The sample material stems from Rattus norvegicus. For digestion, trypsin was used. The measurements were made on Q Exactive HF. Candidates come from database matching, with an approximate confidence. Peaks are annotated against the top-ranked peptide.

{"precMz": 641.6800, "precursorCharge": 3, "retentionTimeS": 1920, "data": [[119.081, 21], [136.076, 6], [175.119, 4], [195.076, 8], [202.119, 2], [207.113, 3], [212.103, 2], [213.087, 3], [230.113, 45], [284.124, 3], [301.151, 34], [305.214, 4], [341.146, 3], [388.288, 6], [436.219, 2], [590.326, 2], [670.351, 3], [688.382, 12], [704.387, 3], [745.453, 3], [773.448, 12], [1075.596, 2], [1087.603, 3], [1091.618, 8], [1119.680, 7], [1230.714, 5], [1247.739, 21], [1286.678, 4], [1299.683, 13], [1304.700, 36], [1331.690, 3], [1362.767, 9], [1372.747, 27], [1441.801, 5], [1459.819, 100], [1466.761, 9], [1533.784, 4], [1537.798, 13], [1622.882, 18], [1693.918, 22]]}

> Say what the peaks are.
175.12 = y1 | 590.33 = y6 | 1119.68 = y8 | 1247.74 = y9 | 1362.77 = y10 | 1459.82 = y11 | 1622.88 = y12 | 1693.92 = y13 | 230.11 = b2 | 301.15 = b3 | 670.35 = y7-NH3 | 1230.71 = y9-NH3 | 1441.80 = y11-H2O | 212.10 = b2-H2O | 213.09 = b2-NH3 | 284.12 = b3-NH3 | 202.12 = a2 | 341.15 = internal PDQ | 773.45 = internal PDQK(tmtpro) | 136.08 = imm Y | 305.21 = cleaved tag

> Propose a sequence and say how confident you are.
{"TQAYPDQK(tmtpro)PGTSGLR": "99%"}

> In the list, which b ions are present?
b2 and b3.